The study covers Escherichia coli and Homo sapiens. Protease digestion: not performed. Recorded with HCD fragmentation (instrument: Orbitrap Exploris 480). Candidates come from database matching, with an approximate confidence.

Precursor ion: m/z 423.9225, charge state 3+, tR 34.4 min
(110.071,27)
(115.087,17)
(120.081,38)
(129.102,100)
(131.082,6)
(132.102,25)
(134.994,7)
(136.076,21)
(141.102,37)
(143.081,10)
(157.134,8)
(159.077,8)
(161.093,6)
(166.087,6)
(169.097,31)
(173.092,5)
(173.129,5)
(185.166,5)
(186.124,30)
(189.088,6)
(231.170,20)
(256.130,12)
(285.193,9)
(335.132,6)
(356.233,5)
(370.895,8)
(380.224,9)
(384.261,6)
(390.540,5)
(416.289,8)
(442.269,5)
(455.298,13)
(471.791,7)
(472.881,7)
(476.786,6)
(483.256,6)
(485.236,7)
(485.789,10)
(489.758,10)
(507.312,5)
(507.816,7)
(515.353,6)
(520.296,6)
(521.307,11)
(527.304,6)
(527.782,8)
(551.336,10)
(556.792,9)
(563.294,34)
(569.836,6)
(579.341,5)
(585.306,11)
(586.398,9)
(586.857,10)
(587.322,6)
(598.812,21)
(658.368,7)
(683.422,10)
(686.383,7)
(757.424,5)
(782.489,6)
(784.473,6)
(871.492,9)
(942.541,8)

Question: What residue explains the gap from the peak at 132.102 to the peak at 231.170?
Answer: Observed difference: 99.068. Matching residue: valine (V). Residue mass: 99.068.

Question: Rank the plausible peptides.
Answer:
1) PASTGAAKAVGKVI, near certain

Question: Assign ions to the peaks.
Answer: y1 = 132.102, a2 = 141.102, b2 = 169.097, y2 = 231.170, b3 = 256.130, int VGK = 285.193, int VGKV = 384.261, y4 = 416.289, b6 = 485.236, y11^2+ = 507.816, y5 = 515.353, b12^2+ = 520.296, y12^2+ = 551.336, b13^2+ = 569.836, y6 = 586.398, y13^2+ = 586.857

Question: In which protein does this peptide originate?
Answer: Glyceraldehyde-3-phosphate dehydrogenase (GAPDH, P04406, Homo sapiens), residues 208 to 221.

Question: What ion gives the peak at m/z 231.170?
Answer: m/z 231.170 is labelled y2, which refers to the last 2 residues (VI), charge 1+.

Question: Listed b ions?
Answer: b2, b3, b6, b12 and b13.